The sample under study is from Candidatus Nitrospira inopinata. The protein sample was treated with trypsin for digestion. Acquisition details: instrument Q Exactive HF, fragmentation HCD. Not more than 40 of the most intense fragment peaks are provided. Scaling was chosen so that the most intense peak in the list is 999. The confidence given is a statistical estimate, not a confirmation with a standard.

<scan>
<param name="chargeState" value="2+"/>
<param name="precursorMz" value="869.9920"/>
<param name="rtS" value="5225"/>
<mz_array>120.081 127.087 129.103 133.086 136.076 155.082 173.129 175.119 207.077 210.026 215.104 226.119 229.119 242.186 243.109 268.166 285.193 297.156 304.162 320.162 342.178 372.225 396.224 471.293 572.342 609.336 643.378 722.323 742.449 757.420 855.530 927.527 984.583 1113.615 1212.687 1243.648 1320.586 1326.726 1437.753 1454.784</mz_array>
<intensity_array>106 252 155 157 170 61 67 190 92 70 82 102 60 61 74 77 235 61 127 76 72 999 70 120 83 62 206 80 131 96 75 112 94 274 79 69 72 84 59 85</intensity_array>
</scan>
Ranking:
  LK[Carbamyl]QNVEELVATVPGAK, probability 0.85
  [Carbamyl]-LKQNVEELVATVPGAK, probability 0.05
Error: +4.0 ppm; Intensity explained: 68%; Source protein: Enoyl-[acyl-carrier-protein] reductase [NADH] (fabI, A0A0S4KR41); Residues: 43-58; Organism: Candidatus Nitrospira; Precursor neutral mass: 1737.969 Da
Peak assignments for the leading candidate: 127.087 (int. PG-CO), 129.103 (y1-H2O), 155.082 (int. PG), 226.119 (int. PGA), 229.119 (int. VE), 243.109 (int. QN), 268.166 (b2-NH3), 285.193 (b2), 342.178 (int. QNV), 372.225 (y4), 396.224 (b3-NH3), 471.293 (y5), 572.342 (y6), 609.336 (b5-NH3), 643.378 (y7), 742.449 (y8), 855.530 (y9), 984.583 (y10), 1113.615 (y11), 1212.687 (y12), 1326.726 (y13), 1437.753 (y14-NH3), 1454.784 (y14)